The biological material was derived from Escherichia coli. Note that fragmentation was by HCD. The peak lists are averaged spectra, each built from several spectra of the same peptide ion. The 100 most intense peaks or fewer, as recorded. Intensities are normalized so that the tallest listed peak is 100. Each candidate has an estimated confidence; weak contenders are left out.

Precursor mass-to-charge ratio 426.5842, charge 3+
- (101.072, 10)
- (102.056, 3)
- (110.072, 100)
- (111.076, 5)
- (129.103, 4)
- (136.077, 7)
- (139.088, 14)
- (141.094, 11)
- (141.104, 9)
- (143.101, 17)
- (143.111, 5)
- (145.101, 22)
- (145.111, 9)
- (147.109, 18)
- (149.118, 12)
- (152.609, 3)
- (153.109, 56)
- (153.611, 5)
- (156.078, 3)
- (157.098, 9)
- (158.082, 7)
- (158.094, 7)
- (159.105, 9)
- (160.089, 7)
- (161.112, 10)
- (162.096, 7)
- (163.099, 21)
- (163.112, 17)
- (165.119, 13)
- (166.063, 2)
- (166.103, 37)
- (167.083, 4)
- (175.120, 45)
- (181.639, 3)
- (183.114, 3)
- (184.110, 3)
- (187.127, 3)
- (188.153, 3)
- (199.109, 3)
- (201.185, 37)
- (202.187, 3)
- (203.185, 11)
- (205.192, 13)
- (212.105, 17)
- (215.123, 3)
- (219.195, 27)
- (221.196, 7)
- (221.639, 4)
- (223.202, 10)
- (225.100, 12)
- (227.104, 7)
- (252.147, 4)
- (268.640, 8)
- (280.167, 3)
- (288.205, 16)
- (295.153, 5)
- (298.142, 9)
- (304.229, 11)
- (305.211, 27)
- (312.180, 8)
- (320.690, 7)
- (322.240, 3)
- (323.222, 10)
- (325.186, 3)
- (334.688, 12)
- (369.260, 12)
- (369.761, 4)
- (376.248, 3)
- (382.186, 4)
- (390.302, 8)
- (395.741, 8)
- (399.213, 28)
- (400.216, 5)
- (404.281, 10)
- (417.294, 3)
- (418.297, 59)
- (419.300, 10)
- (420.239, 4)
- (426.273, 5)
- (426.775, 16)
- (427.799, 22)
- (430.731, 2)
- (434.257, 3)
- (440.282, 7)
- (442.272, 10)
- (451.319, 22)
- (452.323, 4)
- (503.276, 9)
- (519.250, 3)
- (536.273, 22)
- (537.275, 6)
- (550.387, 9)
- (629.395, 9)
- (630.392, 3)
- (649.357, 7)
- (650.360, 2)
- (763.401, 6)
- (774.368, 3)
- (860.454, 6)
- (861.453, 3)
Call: [iTRAQ8plex]-LPNLHSHR, secure
Elemental formula: C49[13C]7H92N19[15N]O14; Bonds covered: 7 of 7; Protein's organism: Escherichia coli; Residues whose order the peaks leave open: none
Fragment matches: 110.072 immonium H, 111.076 immonium H 13C, 158.094 y1-NH3, 175.120 y1, 268.640 y4^2, 295.153 y2-NH3, 305.211 cleaved tag, 312.180 y2, 325.186 y5^2, 382.186 y3-NH3, 390.302 a1, 399.213 y3, 400.216 y3 13C, 418.297 b1, 419.300 b1 13C, 430.731 y7^2, 519.250 y4-NH3, 536.273 y4, 537.275 y4 13C, 629.395 b3, 630.392 b3 13C, 649.357 y5, 650.360 y5 13C, 763.401 y6, 860.454 y7, 861.453 y7 13C